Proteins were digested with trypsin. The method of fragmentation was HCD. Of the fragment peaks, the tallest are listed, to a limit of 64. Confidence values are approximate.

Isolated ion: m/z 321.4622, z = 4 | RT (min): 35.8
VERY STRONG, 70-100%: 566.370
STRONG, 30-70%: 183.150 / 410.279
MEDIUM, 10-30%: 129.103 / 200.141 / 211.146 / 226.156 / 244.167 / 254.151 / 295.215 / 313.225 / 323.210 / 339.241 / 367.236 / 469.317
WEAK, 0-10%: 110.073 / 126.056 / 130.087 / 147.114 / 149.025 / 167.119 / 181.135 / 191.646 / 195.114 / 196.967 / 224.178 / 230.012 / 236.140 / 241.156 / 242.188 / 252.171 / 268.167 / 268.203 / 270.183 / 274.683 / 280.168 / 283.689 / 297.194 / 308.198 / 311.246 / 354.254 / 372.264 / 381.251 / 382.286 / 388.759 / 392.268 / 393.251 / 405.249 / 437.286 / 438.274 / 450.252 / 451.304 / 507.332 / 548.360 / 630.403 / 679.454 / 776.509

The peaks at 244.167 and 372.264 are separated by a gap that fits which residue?
The gap comes to 128.097. The residue that fits is lysine (K), residue mass 128.095.

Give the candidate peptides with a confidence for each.
AKIPPPLPPKPK
ID confidence: 99%

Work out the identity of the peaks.
y1-H2O = 129.103, y1-NH3 = 130.087, y1 = 147.114, PP-CO internal = 167.119, IP-CO internal = 183.150, PP internal = 195.114, b2 = 200.141, IP internal = 211.146, y2-H2O = 226.156, KI internal = 242.188, y2 = 244.167, y5²⁺ = 283.689, b3-H2O = 295.215, IPP internal = 308.198, b3 = 313.225, PPK internal = 323.210, KIP internal = 339.241, y3-H2O = 354.254, y3 = 372.264, a4 = 382.286, y7²⁺ = 388.759, b4-H2O = 392.268, b4-NH3 = 393.251, b4 = 410.279, y8²⁺ = 437.286, y4-H2O = 451.304, y4 = 469.317, b5 = 507.332, y5 = 566.370, PPLPPK internal = 630.403, y6 = 679.454, y7 = 776.509

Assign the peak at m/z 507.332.
For m/z 507.332, the assignment is b5: the first 5 residues (AKIPP), charge 1+.

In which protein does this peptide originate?
Mitogen-activated protein kinase kinase kinase kinase 3 (MAP4K3, Q8IVH8), residues 429 to 440.